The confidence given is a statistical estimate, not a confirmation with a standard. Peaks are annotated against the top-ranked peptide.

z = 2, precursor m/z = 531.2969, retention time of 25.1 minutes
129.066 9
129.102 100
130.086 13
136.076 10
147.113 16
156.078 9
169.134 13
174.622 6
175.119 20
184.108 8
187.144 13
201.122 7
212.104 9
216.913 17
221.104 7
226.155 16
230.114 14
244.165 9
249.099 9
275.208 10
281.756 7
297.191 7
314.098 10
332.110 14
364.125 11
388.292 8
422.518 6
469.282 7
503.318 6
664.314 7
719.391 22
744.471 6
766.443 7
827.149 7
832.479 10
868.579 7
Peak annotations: y1 +K 147.113, y2 +K 275.208, y3 +I 388.292, y4 +D 503.318, y6 +DT 719.391, y7 +L 832.479, b2 +AG 129.066, b3 +T 230.114, y1-H2O 129.102, y1-NH3 130.086, b3-H2O 212.104, int(DTD-H2O) 314.098, int(DTD) 332.110
Putative peptide: AGTLDTDIKK
Reliability: 99%
Could also be: none in contention
Chemical formula: C45H80N12O17; Error: +2.6 ppm; Backbone bonds with an ion: 7 of 9

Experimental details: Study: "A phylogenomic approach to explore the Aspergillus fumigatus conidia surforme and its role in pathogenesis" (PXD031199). Cleavage enzyme: trypsin. Instrument | Q Exactive HF.